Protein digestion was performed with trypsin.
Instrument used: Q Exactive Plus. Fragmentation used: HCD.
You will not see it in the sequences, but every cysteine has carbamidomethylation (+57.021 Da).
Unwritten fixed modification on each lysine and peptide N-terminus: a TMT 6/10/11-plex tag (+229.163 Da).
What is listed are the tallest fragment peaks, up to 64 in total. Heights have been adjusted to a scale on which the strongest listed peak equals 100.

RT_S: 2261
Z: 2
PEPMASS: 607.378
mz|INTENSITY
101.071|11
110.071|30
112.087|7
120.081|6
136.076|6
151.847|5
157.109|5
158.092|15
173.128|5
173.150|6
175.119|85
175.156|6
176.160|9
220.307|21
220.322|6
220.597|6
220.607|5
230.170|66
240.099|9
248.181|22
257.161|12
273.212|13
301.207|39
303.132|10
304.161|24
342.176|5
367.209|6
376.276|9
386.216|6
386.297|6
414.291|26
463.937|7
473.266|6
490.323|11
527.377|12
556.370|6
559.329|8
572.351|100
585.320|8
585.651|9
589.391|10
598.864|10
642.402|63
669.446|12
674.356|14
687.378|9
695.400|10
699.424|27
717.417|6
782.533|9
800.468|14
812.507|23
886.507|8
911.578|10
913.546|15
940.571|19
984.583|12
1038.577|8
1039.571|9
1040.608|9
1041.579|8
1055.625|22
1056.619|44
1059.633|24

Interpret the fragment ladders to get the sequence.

With a charge of 2+, the precursor at m/z 607.378 amounts to 1212.741 Da as a neutral molecule.

y ladder, read from the C-terminal end, beginning with water plus a proton (19.018):
y1 175.119: +156.101 = R
y? 572.351: +397.232 = a gap, not read here
y? 687.378: +115.027 = D
y? 800.468: +113.090 = L/I
y? 913.546: +113.078 = L/I
Last y ion to whole peptide (MH+): 300.20 = A with the terminal +229.16

From a start of one proton (1.007), the b ions read from the N-terminal end:
b1 301.207: +300.200 = A with the terminal +229.16
b2 414.291: +113.084 = L/I
b3 527.377: +113.086 = L/I
b4 642.402: +115.025 = D
b5 699.424: +57.022 = G
b6 812.507: +113.083 = L/I
b7 940.571: +128.064 = Q
Interval from the last b ion to the full peptide (MH+ less H2O): 255.17 = a gap, perhaps R + V

Joining the ladders at b 940.571 and y 175.119: 99.07 = V

For the matched peptide, AIIDGLQVR, the calculated mass is 1212.739 Da. The masses do not tell L from I, so that choice is not read from the ladders.

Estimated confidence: 99%
Fragment matches: Q immonium (101.071) | R-NH3 immonium (112.087) | y1-H2O (157.109) | y1-NH3 (158.092) | y1 (175.119) | whole tag (230.170) | y2-NH3 (257.161) | a1 (273.212) | b1 (301.207) | a2 (386.297) | b2 (414.291) | b3 (527.377) | y5 (572.351) | precursor-NH3++ (598.864) | b4 (642.402) | y6 (687.378) | b5 (699.424) | y7 (800.468) | b6 (812.507) | y8 (913.546) | b7 (940.571)